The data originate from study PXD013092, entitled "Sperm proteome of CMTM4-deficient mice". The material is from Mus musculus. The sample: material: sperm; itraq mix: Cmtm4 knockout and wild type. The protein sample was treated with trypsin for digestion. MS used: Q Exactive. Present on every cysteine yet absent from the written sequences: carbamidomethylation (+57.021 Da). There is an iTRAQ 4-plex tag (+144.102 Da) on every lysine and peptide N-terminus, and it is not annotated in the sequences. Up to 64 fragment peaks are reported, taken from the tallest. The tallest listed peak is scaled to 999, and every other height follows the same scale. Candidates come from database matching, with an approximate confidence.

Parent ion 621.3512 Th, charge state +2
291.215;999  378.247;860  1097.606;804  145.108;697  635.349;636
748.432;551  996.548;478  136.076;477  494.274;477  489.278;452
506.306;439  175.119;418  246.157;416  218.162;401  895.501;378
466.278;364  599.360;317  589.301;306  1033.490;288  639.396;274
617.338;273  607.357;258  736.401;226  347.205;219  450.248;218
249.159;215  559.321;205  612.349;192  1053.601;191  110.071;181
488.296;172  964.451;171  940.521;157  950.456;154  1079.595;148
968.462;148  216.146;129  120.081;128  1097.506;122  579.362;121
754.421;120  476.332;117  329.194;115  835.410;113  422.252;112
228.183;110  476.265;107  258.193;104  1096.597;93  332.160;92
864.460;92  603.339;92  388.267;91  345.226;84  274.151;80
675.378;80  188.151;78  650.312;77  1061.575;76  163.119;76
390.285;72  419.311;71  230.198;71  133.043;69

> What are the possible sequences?
TTFLEQSK
Confidence: firm, 99%
Close rivals: -

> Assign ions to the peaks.
291.22 = y(1), 378.25 = y(2), 145.11 = cleaved tag, 635.35 = y(4), 748.43 = y(5), 996.55 = y(7), 494.27 = b(3), 489.28 = y(3)-NH3, 506.31 = y(3), 246.16 = b(1), 218.16 = a(1), 895.50 = y(6), 466.28 = a(3), 617.34 = y(4)-H2O, 607.36 = b(4), 736.40 = b(5), 347.21 = b(2), 612.35 = prec-H2O^2, 488.30 = y(3)-H2O, 120.08 = immonium F, 579.36 = a(4), 329.19 = b(2)-H2O, 476.27 = b(3)-H2O, 864.46 = b(6)

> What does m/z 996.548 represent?
m/z 996.548, ion y(7), the last 7 residues (TFLEQSK), charge 1+.

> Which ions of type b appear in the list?
b1, b2, b3, b4, b5 and b6.

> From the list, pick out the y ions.
y1, y2, y3, y4, y5, y6 and y7.

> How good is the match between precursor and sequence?
Calculation gives m/z 621.3526, hence an error of -2.3 ppm.